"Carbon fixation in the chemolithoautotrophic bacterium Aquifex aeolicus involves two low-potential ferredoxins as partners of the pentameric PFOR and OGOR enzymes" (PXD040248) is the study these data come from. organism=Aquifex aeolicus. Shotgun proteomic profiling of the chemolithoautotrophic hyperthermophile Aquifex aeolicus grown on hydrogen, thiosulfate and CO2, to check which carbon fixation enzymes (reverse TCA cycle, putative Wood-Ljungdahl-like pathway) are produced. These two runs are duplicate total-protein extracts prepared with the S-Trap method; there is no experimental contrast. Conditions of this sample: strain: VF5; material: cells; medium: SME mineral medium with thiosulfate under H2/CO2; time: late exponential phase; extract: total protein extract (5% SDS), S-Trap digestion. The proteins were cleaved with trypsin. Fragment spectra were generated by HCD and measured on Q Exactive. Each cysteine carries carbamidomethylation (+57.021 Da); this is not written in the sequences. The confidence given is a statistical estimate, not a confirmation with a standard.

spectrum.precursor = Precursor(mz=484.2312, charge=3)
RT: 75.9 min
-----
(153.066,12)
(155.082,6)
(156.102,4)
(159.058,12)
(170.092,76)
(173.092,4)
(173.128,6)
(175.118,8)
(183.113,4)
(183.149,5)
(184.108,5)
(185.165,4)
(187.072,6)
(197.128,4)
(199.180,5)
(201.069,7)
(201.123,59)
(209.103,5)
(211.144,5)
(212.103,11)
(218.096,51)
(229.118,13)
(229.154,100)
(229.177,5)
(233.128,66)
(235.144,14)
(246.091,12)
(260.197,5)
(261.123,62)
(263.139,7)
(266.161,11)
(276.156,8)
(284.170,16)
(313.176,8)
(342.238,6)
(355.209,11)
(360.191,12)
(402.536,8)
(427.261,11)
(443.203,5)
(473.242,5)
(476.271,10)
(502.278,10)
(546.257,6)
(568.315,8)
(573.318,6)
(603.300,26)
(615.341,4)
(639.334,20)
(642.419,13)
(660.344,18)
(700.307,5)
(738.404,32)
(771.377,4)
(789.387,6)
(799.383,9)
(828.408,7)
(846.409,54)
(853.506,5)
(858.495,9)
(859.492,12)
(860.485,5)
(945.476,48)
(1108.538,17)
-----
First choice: NMPYVGESAFAHK
Estimated confidence: 99%
Mods: none | Theoretical neutral mass: 1449.6711 Da | Intensity explained: 32% | Bond coverage: 10 of 12 | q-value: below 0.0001
What each peak is: 218.096 -> a2, 246.091 -> b2, 266.161 -> y2-H2O, 284.170 -> y2, 355.209 -> y3, 360.191 -> internal PYV, 402.536 -> y11+++, 473.242 -> y9++, 502.278 -> y4, 546.257 -> y10-NH3++, 573.318 -> y5, 603.300 -> y11++, 660.344 -> y6, 771.377 -> y7-H2O, 789.387 -> y7, 828.408 -> y8-H2O, 846.409 -> y8, 945.476 -> y9, 1108.538 -> y10